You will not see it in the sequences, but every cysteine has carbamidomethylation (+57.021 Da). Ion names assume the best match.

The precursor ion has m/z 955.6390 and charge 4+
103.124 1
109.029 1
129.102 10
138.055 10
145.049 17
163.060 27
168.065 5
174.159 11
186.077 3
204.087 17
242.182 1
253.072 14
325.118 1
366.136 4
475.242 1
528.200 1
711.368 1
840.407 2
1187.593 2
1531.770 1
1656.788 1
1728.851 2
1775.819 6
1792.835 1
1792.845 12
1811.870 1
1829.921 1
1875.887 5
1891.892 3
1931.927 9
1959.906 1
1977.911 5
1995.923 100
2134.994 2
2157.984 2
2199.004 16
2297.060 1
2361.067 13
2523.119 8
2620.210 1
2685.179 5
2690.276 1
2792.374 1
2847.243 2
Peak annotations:
ion	m/z
y3 +YHR	475.24
y5 +HV	711.37
y6 +E	840.41
y9 +SFL	1187.59
y13	1531.77
ox HexNAc fragment	138.06
ox HexNAc-2H2O	168.07
ox HexNAc-H2O	186.08
ox HexNAc	204.09
ox HexHexNAc	366.14
Y0	1792.85
Y1	1995.92
Y2	2199.00
Y3	2361.07
Y4	2523.12
Y5	2685.18
Top candidate: M(+15.99)N(+2026.69)ASSVSFLEHVYHR
Probability correct: 90%
Calculated mass: 3818.5232 Da
Error: +1.0 ppm
Matched intensity: 60%
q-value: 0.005
Precursor neutral mass: 3818.527 Da
Order not fixed by the main ion series: M1-N2, A3-V6, S7-L9, H11-V12, Y13-R15

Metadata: The digestion used trypsin.